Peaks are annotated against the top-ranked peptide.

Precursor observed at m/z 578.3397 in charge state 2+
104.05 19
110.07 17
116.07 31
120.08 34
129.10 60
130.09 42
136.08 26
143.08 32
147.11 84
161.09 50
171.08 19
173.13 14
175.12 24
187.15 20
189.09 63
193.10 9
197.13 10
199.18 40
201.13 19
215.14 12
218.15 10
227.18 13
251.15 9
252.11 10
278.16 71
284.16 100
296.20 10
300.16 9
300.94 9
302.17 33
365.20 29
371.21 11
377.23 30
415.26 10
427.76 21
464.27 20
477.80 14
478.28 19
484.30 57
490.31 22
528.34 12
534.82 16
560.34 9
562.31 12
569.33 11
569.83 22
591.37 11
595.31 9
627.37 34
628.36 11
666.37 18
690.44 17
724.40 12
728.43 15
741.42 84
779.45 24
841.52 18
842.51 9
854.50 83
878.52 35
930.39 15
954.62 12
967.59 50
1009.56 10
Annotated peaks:
147.11  y1
278.16  y2
377.23  y3
490.31  y4
627.37  y5
741.42  y6
371.21  y6++
854.50  y7
427.76  y7++
967.59  y8
484.30  y8++
534.82  y9++
189.09  b2
302.17  b3
415.26  b4
666.37  b6
779.45  b7
878.52  b8
1009.56  b9
129.10  y1-H2O
130.09  y1-NH3
171.08  b2-H2O
284.16  b3-H2O
161.09  a2
569.33  precursor-H2O++
569.83  precursor-NH3++
187.15  int(TL-CO)
197.13  int(TL-H2O)
199.18  int(LL-CO)
215.14  int(TL)
227.18  int(LL)
251.15  int(HL)
252.11  int(NH)
365.20  int(LNH)
464.27  int(NHLV)
478.28  int(LLNH)
104.05  imm. M
110.07  imm. H
First choice: STLLNHLVMK [very strong]
Modifications: none; Chemical formula: C51H90N14O14S; Mass error: +14.4 ppm; Explained intensity: 76%; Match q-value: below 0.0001; Stretches of unproven order: none

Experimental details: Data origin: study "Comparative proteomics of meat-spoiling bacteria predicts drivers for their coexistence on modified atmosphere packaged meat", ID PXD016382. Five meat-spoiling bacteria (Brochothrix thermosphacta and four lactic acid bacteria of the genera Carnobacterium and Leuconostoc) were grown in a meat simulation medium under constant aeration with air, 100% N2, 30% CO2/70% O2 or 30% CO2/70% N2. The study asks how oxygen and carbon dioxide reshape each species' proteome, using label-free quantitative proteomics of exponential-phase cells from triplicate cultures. Sample conditions: material: bacterial cells; medium: meat simulation medium; time: exponential growth phase. Protein digestion was performed with trypsin. Note that the data were acquired on Q Exactive HF-X with HCD fragmentation.